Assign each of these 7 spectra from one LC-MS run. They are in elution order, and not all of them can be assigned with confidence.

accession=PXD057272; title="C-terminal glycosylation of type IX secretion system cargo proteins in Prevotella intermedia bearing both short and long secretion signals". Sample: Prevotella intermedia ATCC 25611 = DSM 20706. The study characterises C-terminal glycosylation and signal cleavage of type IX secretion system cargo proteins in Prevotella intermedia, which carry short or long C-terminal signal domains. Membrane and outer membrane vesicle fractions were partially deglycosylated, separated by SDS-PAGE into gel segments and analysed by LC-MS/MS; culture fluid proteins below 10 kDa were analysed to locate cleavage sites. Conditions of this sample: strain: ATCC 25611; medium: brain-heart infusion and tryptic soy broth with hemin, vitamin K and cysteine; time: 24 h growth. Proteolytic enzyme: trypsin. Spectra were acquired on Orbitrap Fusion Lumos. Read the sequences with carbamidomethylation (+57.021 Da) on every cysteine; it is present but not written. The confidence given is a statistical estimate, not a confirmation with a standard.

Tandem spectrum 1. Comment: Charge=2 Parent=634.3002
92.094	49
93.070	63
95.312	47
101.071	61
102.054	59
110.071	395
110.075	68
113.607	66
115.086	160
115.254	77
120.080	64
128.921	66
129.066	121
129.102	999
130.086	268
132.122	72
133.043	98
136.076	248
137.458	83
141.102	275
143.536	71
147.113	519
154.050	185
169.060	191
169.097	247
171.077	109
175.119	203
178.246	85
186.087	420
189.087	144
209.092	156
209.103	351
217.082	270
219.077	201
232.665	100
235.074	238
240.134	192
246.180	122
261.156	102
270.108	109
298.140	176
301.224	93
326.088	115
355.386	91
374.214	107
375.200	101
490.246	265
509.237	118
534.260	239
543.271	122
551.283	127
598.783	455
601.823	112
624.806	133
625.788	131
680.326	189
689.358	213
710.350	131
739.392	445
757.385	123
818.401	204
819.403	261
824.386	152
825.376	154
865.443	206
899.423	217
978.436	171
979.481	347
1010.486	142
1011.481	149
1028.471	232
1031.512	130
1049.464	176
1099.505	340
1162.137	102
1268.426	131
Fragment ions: 102.054 -> imm E, 110.071 -> imm H, 129.102 -> y1-H2O, 130.086 -> y1-NH3, 133.043 -> imm C(cam), 141.102 -> a2, 147.113 -> y1, 169.097 -> b2, 240.134 -> b3, 246.180 -> y2, 298.140 -> int. PAE, 543.271 -> y4, 598.783 -> y10(2+), 625.788 -> precursor-NH3(2+), 739.392 -> y6, 899.423 -> y7, 1028.471 -> y8, 1099.505 -> y9
Peptide matches:
1) APAECPVCHVK - near certain, 99%
Intensity explained: 38%; Observed mass: 1266.586 Da; Stretches of unproven order: P6-V7, C8-H9

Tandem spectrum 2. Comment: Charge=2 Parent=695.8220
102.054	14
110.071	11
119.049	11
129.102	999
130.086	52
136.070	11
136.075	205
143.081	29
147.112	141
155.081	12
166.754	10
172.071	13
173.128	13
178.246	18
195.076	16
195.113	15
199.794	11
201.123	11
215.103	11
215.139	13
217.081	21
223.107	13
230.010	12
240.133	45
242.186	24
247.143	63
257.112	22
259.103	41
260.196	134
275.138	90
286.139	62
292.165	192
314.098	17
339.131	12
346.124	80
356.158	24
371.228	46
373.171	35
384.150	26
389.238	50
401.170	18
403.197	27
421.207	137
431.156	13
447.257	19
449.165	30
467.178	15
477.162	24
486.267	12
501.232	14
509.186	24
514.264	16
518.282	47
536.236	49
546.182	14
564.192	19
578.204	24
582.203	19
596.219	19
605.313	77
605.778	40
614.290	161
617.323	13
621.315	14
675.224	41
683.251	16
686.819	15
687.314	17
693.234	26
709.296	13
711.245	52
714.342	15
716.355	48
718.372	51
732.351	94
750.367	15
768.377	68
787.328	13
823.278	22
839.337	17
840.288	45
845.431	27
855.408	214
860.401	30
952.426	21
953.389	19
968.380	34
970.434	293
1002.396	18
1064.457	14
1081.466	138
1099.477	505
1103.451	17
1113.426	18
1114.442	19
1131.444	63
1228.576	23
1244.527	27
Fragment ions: 102.054 -> imm E, 129.102 -> y1-H2O, 130.086 -> y1-NH3, 136.075 -> imm Y, 147.112 -> y1, 217.081 -> int. SE, 242.186 -> y2-H2O, 260.196 -> y2, 275.138 -> b2-NH3, 292.165 -> b2, 346.124 -> int. SEE, 371.228 -> y3-H2O, 373.171 -> int. KEN[Deamidated], 389.238 -> y3, 403.197 -> b3-H2O, 421.207 -> b3, 467.178 -> int. SYSE, 509.186 -> int. YSEE, 518.282 -> y4, 536.236 -> b4, 605.313 -> y5, 605.778 -> y10-NH3(2+), 614.290 -> y10(2+), 686.819 -> precursor-H2O(2+), 687.314 -> precursor-NH3(2+), 750.367 -> y6-H2O, 768.377 -> y6, 855.408 -> y7, 952.426 -> y8-H2O, 970.434 -> y8, 1002.396 -> b8, 1081.466 -> y9-H2O, 1099.477 -> y9, 1103.451 -> a9, 1113.426 -> b9-H2O, 1131.444 -> b9, 1244.527 -> b10
Peptide matches:
1) YKEN[Deamidated]SYSEEIK - near certain, 99%
Intensity explained: 74%; Observed mass: 1389.629 Da; Stretches of unproven order: none

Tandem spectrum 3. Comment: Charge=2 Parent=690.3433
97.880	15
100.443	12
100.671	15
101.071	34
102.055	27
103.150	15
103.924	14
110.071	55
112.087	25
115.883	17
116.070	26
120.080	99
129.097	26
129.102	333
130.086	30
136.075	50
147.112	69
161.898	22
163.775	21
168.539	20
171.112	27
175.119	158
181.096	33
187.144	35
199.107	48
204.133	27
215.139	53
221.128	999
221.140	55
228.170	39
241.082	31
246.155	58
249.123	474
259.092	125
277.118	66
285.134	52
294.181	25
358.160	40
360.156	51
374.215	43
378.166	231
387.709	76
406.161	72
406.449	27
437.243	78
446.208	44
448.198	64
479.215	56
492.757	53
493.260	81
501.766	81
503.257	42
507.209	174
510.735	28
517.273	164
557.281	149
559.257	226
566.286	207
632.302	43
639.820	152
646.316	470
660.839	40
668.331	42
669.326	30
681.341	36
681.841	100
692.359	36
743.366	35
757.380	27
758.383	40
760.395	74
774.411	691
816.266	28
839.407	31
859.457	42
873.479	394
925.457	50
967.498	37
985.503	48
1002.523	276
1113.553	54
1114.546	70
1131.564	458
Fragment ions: 101.071 -> imm Q, 102.055 -> imm E, 112.087 -> imm R-NH3, 120.080 -> imm F, 175.119 -> y1, 221.128 -> a2, 228.170 -> int. VK, 241.082 -> int. EE-H2O, 246.155 -> y2, 249.123 -> b2, 259.092 -> int. EE, 277.118 -> int. FE, 358.160 -> int. EEV, 360.156 -> b3-H2O, 374.215 -> y3, 378.166 -> b3, 387.709 -> y6(2+), 406.161 -> int. FEE, 437.243 -> y7(2+), 479.215 -> a4, 492.757 -> y8-H2O(2+), 501.766 -> y8(2+), 507.209 -> b4, 517.273 -> y4, 557.281 -> y9-H2O(2+), 559.257 -> b9-NH3(2+), 566.286 -> y9(2+), 639.820 -> y10(2+), 646.316 -> y5, 681.341 -> precursor-H2O(2+), 757.380 -> y6-NH3, 774.411 -> y6, 873.479 -> y7, 985.503 -> y8-NH3, 1002.523 -> y8, 1113.553 -> y9-H2O, 1114.546 -> y9-NH3, 1131.564 -> y9
Peptide matches:
1) TFEEVKEE[Methyl]QAR - toss-up, 60%
2) TFEEVKE[Methyl]EQAR - long shot, 25%
Observed mass: 1378.672 Da

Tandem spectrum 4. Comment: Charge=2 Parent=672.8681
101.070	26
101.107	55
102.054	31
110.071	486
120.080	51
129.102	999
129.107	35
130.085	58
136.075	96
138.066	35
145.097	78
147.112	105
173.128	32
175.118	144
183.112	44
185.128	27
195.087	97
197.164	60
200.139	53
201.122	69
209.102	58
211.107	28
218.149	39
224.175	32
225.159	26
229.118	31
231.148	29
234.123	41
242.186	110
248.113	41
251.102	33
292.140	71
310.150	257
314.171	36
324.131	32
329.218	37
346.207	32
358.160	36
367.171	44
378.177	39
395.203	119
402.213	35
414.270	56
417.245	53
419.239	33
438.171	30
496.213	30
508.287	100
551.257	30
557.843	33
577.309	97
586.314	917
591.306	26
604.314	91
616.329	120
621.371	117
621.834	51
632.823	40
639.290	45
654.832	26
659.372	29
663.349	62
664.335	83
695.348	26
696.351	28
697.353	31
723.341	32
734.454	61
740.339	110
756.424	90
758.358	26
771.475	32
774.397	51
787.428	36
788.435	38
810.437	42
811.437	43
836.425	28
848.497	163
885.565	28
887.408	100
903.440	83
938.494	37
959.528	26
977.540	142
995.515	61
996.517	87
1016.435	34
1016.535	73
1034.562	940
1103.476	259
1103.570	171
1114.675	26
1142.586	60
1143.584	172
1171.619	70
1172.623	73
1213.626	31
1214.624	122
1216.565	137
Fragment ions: 101.070 -> imm Q, 101.107 -> imm K, 102.054 -> imm E, 129.102 -> y1-H2O, 130.085 -> y1-NH3, 147.112 -> y1, 200.139 -> y2-H2O, 201.122 -> y2-NH3, 218.149 -> y2, 224.175 -> b2-H2O, 225.159 -> b2-NH3, 242.186 -> b2, 329.218 -> b3, 346.207 -> y3, 417.245 -> y4, 591.306 -> b11-NH3(2+), 616.329 -> y11(2+), 659.372 -> y6, 774.397 -> y7, 903.440 -> y8, 1214.624 -> y11-NH3
Peptide matches:
1) IKSLEDQ[Deamidated]LAQAK - very likely, 90%
Intensity explained: 23%; Observed mass: 1343.722 Da; Stretches of unproven order: Q7-L8

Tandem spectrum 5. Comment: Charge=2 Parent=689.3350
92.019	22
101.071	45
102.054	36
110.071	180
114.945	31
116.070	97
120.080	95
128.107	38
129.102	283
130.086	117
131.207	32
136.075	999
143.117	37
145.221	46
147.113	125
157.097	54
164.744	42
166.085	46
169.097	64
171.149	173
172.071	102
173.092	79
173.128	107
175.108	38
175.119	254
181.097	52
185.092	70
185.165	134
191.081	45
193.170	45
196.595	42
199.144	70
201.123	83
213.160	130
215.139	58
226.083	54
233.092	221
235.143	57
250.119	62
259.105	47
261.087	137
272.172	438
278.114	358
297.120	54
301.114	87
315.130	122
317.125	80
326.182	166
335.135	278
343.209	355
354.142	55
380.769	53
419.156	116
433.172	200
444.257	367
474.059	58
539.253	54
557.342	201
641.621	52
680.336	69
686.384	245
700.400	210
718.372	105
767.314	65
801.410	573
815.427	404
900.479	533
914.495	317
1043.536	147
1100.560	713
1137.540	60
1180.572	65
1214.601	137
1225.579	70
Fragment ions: 102.054 -> imm E, 136.075 -> imm Y, 169.097 -> int. PA, 172.071 -> int. NG, 175.119 -> y1, 215.139 -> int. IT, 250.119 -> a2, 261.087 -> b2-NH3, 278.114 -> b2, 297.120 -> int. NGE[Methyl]-H2O, 315.130 -> int. NGE[Methyl], 317.125 -> b3-H2O, 326.182 -> y3-NH3, 335.135 -> b3, 343.209 -> y3, 444.257 -> y4, 557.342 -> y5, 680.336 -> precursor-H2O(2+), 686.384 -> y6, 801.410 -> y7, 900.479 -> y8, 1043.536 -> y9, 1100.560 -> y10, 1214.601 -> y11
Peptide matches:
1) YNGE[Methyl]VDEITPAR - toss-up, 60%
2) YNGEVDE[Methyl]ITPAR - long shot, 20%
3) YNGEVD[Methyl]EITPAR - long shot, 5%
Observed mass: 1376.655 Da

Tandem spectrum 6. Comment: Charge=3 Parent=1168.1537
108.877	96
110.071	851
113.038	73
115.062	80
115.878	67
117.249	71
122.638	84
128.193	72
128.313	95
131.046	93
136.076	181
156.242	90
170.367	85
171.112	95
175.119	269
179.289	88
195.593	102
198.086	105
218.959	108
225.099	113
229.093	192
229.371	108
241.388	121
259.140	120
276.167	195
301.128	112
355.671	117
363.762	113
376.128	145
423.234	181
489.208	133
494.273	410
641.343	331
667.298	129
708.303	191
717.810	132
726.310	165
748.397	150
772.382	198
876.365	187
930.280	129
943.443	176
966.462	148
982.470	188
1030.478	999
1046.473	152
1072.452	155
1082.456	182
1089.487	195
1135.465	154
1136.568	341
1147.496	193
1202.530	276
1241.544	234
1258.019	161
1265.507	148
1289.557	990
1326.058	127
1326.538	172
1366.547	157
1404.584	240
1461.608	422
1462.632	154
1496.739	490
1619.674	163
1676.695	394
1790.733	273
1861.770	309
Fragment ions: 110.071 -> imm H, 136.076 -> imm Y, 171.112 -> b2, 175.119 -> y1, 225.099 -> int. SH, 229.093 -> int. GGN, 259.140 -> y2-NH3, 276.167 -> y2, 301.128 -> int. HY, 423.234 -> y3, 489.208 -> int. HYST, 494.273 -> y4, 641.343 -> y5, 772.382 -> y6, 943.443 -> y8, 1030.478 -> y9, 1202.530 -> y11, 1289.557 -> y12, 1404.584 -> y13, 1461.608 -> y14, 1462.632 -> b13
Peptide matches:
1) IGGNMNYSHYSTHYANGGN[Deamidated]GDSGDSGNMFAFTR with an M+2 precursor - long shot, 35%
2) IGGNMNYSHYSTHYANGGNGDSGDSGNMFAFTR with an M+3 precursor - long shot, 30%
3) IGGNMNYSHYSTHYAN[Deamidated]GGNGDSGDSGNMFAFTR with an M+2 precursor - long shot, 20%
4) other - long shot, 15%
Observed mass: 3501.439 Da (M+2 peak)

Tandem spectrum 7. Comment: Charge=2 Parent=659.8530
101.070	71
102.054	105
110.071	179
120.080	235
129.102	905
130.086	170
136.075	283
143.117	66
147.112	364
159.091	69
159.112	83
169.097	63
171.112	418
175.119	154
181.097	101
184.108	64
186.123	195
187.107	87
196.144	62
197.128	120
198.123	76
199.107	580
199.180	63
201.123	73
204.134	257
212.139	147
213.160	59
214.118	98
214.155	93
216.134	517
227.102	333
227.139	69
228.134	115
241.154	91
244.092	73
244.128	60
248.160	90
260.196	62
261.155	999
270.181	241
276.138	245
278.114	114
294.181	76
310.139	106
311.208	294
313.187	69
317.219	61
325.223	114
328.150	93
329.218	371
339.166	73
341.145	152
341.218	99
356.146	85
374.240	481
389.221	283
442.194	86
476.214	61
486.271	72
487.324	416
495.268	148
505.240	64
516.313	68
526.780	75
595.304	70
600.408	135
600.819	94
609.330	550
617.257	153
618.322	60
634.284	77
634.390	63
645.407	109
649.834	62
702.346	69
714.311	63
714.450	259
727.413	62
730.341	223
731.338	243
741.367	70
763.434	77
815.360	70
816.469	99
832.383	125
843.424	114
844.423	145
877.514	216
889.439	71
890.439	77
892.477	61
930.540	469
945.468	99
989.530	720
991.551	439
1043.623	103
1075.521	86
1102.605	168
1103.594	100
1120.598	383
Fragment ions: 102.054 -> imm E, 129.102 -> y1-H2O, 130.086 -> y1-NH3, 136.075 -> imm Y, 147.112 -> y1, 171.112 -> a2, 181.097 -> b2-H2O, 186.123 -> y2-H2O, 187.107 -> y2-NH3, 199.107 -> b2, 204.134 -> y2, 227.102 -> int. PE, 228.134 -> int. NI, 244.092 -> int. EN, 244.128 -> y3-NH3, 261.155 -> y3, 278.114 -> int. NY, 310.139 -> b3-H2O, 328.150 -> b3, 341.145 -> int. PEN, 341.218 -> int. NIL, 374.240 -> y4, 442.194 -> b4, 487.324 -> y5, 505.240 -> int. NYNI, 600.408 -> y6, 600.819 -> y11-NH3(2+), 609.330 -> y11(2+), 714.450 -> y7, 731.338 -> int. PENYNI, 815.360 -> b7-NH3, 832.383 -> b7, 877.514 -> y8, 945.468 -> b8, 991.551 -> y9, 1120.598 -> y10
Peptide matches:
1) TPENYNILIGGK - near certain, 99%
Intensity explained: 53%; Observed mass: 1317.691 Da; Stretches of unproven order: none